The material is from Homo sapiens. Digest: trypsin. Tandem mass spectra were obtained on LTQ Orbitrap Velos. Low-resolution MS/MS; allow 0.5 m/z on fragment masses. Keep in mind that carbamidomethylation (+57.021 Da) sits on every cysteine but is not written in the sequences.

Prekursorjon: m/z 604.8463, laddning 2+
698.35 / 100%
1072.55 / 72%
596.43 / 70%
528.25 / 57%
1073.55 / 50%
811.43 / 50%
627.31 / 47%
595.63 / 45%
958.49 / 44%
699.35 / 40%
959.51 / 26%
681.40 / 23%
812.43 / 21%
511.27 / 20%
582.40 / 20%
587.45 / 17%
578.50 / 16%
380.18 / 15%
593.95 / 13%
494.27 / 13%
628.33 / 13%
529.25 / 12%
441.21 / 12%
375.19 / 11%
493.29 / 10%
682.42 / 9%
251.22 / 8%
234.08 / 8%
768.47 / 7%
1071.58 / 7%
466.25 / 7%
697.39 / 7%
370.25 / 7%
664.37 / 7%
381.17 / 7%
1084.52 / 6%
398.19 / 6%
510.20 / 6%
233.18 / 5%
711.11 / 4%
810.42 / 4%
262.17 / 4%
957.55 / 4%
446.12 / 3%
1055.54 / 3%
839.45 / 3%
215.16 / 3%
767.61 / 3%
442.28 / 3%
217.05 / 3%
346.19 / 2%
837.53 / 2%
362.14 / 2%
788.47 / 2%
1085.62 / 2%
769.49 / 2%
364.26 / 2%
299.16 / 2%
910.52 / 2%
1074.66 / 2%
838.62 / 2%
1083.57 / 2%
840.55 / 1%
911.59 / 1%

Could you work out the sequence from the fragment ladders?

Precursor record: m/z 604.8463 | charge 2+ | neutral mass 1207.678 Da.

The y-ion series, read from the C-terminus, with a start of 19.018 (water plus a proton):
y ion 299.16: +280.14 = a gap, not read here
y ion 441.21: +142.05 = a mass that would fit A + A
y ion 528.25: +87.04 = S
y ion 627.31: +99.06 = V
y ion 698.35: +71.04 = A
y ion 811.43: +113.08 = L/I
y ion 958.49: +147.06 = F
y ion 1072.55: +114.06 = N
Subtract the last y ion from the whole peptide (MH+): 136.14 = a gap, not read here

Stepping through the b ions from the N-terminus, beginning from a proton (1.007):
b2 251.22: +250.21 = possibly H + L/I, or S + Y (order not shown)
b3 398.19: +146.97 = F
b4 511.27: +113.08 = L/I
b5 582.40: +71.13 = A
b6 681.40: +99.00 = V
b7 768.47: +87.07 = S
b8 839.45: +70.98 = A
b9 910.52: +71.07 = A
The whole peptide (MH+ - H2O) lies 280.15 above the last b ion, matching a gap, not read here

Putting the steps together: [136.14 Da]NFLAVSAA[280.14 Da]. This is not a full sequence. Read L as L or I.

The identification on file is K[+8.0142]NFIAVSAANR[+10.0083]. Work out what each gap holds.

136.14 = K[+8.0142] (calculated 136.109)
280.14 = NR[+10.0083] (calculated 280.152)
Total: 1207.679 Da calculated, 1207.678 Da from the precursor.

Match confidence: confident
Fragment ions: {"299.16": "y(2)", "441.21": "y(4)", "528.25": "y(5)", "627.31": "y(6)", "698.35": "y(7)", "811.43": "y(8)", "958.49": "y(9)", "1072.55": "y(10)", "251.22": "b(2)", "398.19": "b(3)", "511.27": "b(4)", "582.40": "b(5)", "681.40": "b(6)", "768.47": "b(7)", "839.45": "b(8)", "910.52": "b(9)", "510.20": "y(5)-H2O", "1055.54": "y(10)-NH3", "233.18": "b(2)-H2O", "234.08": "b(2)-NH3", "380.18": "b(3)-H2O", "493.29": "b(4)-H2O", "494.27": "b(4)-NH3", "664.37": "b(6)-NH3", "595.63": "p-H2O++", "442.28": "y(4) 13C", "529.25": "y(5) 13C", "628.33": "y(6) 13C", "682.42": "b(6) 13C", "699.35": "y(7) 13C", "769.49": "b(7) 13C", "812.43": "y(8) 13C", "840.55": "b(8) 13C", "911.59": "b(9) 13C", "959.51": "y(9) 13C", "1073.55": "y(10) 13C"}